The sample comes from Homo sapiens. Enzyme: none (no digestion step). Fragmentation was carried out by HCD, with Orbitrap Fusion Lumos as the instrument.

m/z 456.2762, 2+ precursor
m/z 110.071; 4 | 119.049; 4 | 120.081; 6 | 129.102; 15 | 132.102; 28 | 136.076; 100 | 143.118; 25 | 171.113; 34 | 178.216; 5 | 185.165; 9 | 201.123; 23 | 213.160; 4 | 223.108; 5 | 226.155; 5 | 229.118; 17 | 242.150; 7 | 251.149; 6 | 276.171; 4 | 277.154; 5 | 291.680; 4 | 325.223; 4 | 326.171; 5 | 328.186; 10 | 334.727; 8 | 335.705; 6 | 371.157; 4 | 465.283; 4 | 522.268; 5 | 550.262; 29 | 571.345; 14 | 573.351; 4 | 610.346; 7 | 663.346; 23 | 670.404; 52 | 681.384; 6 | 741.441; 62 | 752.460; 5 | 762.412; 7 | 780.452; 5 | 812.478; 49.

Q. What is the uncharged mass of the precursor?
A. It comes to 910.538 Da, via (m/z − 1.00728) × 2.

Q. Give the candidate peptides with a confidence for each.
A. VAAPRWVL - 99%

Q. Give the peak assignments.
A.
m/z 741.441: y6
m/z 670.404: y5
m/z 812.478: y7
m/z 171.113: b2
m/z 132.102: y1
m/z 143.118: a2
m/z 242.150: b3
m/z 681.384: b6
m/z 335.705: y5++
m/z 780.452: b7
m/z 752.460: a7
m/z 213.160: y2-H2O
m/z 573.351: y4